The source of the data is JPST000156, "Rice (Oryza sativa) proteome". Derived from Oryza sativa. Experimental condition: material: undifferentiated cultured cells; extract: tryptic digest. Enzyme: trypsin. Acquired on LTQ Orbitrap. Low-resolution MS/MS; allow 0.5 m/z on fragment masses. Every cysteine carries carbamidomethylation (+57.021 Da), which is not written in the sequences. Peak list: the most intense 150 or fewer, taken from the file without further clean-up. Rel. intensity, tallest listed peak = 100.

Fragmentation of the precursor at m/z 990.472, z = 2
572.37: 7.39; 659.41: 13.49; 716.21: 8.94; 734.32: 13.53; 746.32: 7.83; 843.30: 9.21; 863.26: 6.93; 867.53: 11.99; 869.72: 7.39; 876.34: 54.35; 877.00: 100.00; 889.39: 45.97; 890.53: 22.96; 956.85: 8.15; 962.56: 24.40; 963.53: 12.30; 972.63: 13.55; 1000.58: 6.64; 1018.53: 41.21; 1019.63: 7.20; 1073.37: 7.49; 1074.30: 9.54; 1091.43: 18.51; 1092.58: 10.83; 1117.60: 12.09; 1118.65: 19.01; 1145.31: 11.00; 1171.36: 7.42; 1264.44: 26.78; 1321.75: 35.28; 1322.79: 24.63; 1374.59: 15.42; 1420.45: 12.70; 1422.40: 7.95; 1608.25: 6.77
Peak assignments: y8 889.39; y9 +E 1018.53; y10 +V 1117.60; y11 +F 1264.44; y12 +G 1321.75; y13 +V 1420.45; y16^2 +PSF 876.34; b6 659.41; b7 +G 716.21; b8 +F 863.26; b9 +V 962.56; b10 +E 1091.43; b12 +PW 1374.59; y9-H2O 1000.58; y16-H2O^2 867.53; b10-H2O 1073.37; y8 isotope 890.53; b9 isotope 963.53; y9 isotope 1019.63; b10 isotope 1092.58; y12 isotope 1322.79
Sequence: VEPSFVGFVEPWSDDAAK
Estimated confidence: probable, 90%
Elemental formula: C92H130N20O29 | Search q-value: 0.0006 | Precursor neutral mass: 1978.929 Da | Residues the ladder does not order: V1-E2, P3-F5, P11-W12, S13-K18